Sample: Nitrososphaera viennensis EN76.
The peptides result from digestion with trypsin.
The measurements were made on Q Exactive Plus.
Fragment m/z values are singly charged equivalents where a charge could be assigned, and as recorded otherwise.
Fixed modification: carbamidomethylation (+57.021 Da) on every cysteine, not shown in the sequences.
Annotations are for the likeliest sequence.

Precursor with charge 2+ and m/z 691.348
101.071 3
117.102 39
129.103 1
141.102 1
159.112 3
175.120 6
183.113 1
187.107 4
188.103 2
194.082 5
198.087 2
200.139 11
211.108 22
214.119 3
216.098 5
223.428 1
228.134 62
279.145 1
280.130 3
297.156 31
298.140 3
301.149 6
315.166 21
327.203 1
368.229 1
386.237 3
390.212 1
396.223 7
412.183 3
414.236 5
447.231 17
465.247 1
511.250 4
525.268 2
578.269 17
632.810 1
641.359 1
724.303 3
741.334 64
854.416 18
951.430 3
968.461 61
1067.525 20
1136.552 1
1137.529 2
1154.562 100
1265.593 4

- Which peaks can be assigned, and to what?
  175.120	y1
390.212	y3
447.231	y4
578.269	y5
741.334	y6
854.416	y7
968.461	y8
1067.525	y9
1154.562	y10
228.134	b2
315.166	b3
414.236	b4
641.359	b6
724.303	y6-NH3
951.430	y8-NH3
525.268	y9-H2O(2+)
1136.552	y10-H2O
1137.529	y10-NH3
1265.593	y11-NH3
632.810	y11-H2O(2+)
211.108	b2-NH3
297.156	b3-H2O
298.140	b3-NH3
396.223	b4-H2O
511.250	b5-NH3
200.139	a2
386.237	a4
159.112	int. SV-CO
187.107	int. SV
188.103	int. QS-CO
198.087	int. QS-H2O
214.119	int. VN
216.098	int. QS
301.149	int. SVN
327.203	int. VNI
101.071	imm Q

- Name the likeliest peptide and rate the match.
  - VQSVNIYMGNTR 99%

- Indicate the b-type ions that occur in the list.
  b2, b3, b4 and b6.

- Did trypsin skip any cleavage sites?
  No, none.

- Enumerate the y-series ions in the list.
  y1, y3, y4, y5, y6, y7, y8, y9 and y10.

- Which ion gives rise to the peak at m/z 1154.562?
  m/z: 1154.562 | Ion: y10 | Description: the last 10 residues (SVNIYMGNTR), charge 1+